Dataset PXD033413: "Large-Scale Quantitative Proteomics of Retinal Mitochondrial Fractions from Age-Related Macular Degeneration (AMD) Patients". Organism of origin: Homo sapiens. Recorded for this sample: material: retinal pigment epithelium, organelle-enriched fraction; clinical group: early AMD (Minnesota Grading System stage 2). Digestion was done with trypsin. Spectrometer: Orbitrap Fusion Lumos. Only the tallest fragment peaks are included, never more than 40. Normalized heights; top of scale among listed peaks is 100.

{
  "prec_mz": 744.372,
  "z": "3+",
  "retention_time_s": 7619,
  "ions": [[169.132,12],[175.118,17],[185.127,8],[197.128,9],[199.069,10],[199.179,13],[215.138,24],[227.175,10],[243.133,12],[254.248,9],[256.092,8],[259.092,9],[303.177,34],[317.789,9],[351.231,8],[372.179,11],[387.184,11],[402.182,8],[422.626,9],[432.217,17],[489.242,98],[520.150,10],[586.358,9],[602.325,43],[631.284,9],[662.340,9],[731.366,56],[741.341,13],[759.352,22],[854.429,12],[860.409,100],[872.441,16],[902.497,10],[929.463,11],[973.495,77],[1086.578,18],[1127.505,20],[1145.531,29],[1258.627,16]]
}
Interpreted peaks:
175.118,y1
303.177,y2
432.217,y3
489.242,y4
602.325,y5
731.366,y6
860.409,y7
973.495,y8
1086.578,y9
185.127,b2
759.352,b7
872.441,b8
929.463,b9
1145.531,b11
1258.627,b12
741.341,b7-H2O
854.429,b8-H2O
199.179,II-CO internal
215.138,EI-CO internal
227.175,II internal
243.133,EI internal
259.092,EE internal
387.184,IGSE internal
Sequences that fit:
  IATETDQIGSEIIEELGEQR (99%)
Mods: none | Formula: C93H155N25O38 | Theoretical neutral mass: 2230.0965 Da | Matched intensity: 80% | Backbone bonds with an ion: 13 of 19 | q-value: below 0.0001 | Source protein: Vesicle transport through interaction with t-SNAREs homolog 1B (VTI1B, Q9UEU0)